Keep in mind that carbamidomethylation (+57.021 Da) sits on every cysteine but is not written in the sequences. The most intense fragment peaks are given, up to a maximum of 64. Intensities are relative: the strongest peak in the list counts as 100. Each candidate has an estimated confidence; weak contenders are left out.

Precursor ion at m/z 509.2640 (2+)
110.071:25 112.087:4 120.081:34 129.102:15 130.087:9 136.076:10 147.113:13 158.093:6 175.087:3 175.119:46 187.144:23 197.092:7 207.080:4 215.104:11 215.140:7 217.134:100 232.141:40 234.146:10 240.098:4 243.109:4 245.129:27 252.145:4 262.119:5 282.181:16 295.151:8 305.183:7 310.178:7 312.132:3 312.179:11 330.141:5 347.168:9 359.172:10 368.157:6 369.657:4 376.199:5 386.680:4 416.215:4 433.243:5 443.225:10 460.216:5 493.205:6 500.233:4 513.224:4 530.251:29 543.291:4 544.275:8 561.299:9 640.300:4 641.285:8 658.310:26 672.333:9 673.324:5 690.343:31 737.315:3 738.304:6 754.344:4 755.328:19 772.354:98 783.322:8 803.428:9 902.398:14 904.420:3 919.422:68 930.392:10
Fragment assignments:
mz,ion
129.102,y1-H2O+
130.087,y1-NH3+
147.113,y1+
197.092,b2-H2O+
215.104,b2+
234.146,y2+
305.183,y3+
310.178,b3-H2O+
416.215,y4-NH3+
433.243,y4+
543.291,y5-H2O+
544.275,y5-NH3+
561.299,y5+
672.333,y6-H2O+
673.324,y6-NH3+
690.343,y6+
803.428,y7+
Top hit: [Acetyl]-ATLEQQASK, probability 0.99
Modifications: acetylation on the N-terminus | Error: -0.4 ppm | Explained intensity: 18% | Taxon: Bombyx mori | Measured neutral mass: 1016.513 Da

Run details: Biological source: Bombyx mori. Conditions of this sample: material: whole animal; time: egg, freshly laid (white); stage: egg. Cleaved with trypsin. MS instrument: Orbitrap Exploris 480 | fragmentation: HCD.